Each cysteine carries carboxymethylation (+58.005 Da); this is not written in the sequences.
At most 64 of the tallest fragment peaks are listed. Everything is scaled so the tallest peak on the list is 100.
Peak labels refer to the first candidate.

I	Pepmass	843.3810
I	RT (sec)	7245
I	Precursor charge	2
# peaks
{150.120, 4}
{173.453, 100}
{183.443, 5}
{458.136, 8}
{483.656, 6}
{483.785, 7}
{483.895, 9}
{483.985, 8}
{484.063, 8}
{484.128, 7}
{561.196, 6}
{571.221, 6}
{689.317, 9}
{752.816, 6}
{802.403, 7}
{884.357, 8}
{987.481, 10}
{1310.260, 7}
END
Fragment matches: 689.317 (y(6)) | 802.403 (y(7)) | 987.481 (y(9)) | 458.136 (b(4)) | 571.221 (b(5)) | 884.357 (b(8))
Top hit: [Gln->pyro-Glu]-QCANLQNAIADAEQR
Confidence: 90%
PTMs: cyclisation to pyroglutamate on the N-terminus; Formula: C67H108N22O27S; Calculated monoisotopic mass: 1684.7475 Da; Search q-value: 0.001; Species: Homo sapiens; Neutral mass: 1684.747 Da; Stretches of unproven order: Q1-N4, N7-A8, A10-R15

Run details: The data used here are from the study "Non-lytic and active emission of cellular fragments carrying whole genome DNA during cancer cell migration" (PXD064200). Derived from Mus musculus. Proteins were subjected to digestion with trypsin. The measurements were made on Orbitrap Fusion.